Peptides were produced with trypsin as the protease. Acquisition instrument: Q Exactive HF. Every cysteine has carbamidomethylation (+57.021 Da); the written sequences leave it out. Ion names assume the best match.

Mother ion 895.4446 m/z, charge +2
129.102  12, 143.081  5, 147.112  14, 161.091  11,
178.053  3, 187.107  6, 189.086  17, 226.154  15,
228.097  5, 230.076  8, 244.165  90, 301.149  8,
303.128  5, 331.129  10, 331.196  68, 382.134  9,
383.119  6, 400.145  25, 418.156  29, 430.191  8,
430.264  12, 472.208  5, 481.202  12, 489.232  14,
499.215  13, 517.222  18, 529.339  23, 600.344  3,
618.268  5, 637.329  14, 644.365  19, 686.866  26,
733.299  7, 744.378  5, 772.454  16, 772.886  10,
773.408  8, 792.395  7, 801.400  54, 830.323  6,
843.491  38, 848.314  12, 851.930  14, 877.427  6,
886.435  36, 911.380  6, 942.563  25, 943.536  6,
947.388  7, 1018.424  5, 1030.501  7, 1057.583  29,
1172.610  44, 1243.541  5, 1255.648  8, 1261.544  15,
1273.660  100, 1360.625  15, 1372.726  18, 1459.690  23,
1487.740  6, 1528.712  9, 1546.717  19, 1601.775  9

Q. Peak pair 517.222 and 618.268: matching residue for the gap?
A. Gap: 101.046 | Match: threonine (T) | Residue mass: 101.048

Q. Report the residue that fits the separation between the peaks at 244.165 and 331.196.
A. Peak-to-peak difference 87.031; matches serine (S), residue mass 87.032.

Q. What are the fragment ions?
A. 147.112 (y1), 244.165 (y2), 331.196 (y3), 430.264 (y4), 529.339 (y5), 644.365 (y6), 772.454 (y7), 843.491 (y8), 942.563 (y9), 1057.583 (y10), 1172.610 (y11), 1273.660 (y12), 637.329 (y12²⁺), 1372.726 (y13), 686.866 (y13²⁺), 1487.740 (y14), 744.378 (y14²⁺), 772.886 (y15²⁺), 1601.775 (y16), 801.400 (y16²⁺), 851.930 (y17²⁺), 189.086 (b2), 303.128 (b4), 418.156 (b5), 517.222 (b6), 618.268 (b7), 733.299 (b8), 848.314 (b9), 947.388 (b10), 1018.424 (b11), 1261.544 (b13), 1360.625 (b14), 1459.690 (b15), 1546.717 (b16), 129.102 (y1-H2O), 226.154 (y2-H2O), 1255.648 (y12-H2O), 792.395 (y16-H2O²⁺), 228.097 (b3-H2O), 400.145 (b5-H2O), 499.215 (b6-H2O), 830.323 (b9-H2O), 1243.541 (b13-H2O), 1528.712 (b16-H2O), 161.091 (a2), 489.232 (a6), 886.435 (precursor-H2O²⁺), 187.107 (int VS), 230.076 (int GGD)

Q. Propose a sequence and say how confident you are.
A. STGGDVTDDVAKDVVSPK (99%)

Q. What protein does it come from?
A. Uncharacterized protein (100116369, A0A7M7LLB1), residues 110 to 127.

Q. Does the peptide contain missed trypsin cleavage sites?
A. missed=1; after K12.

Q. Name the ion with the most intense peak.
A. That's y12 at m/z 1273.660, in other words the last 12 residues (TDDVAKDVVSPK), charge 1+.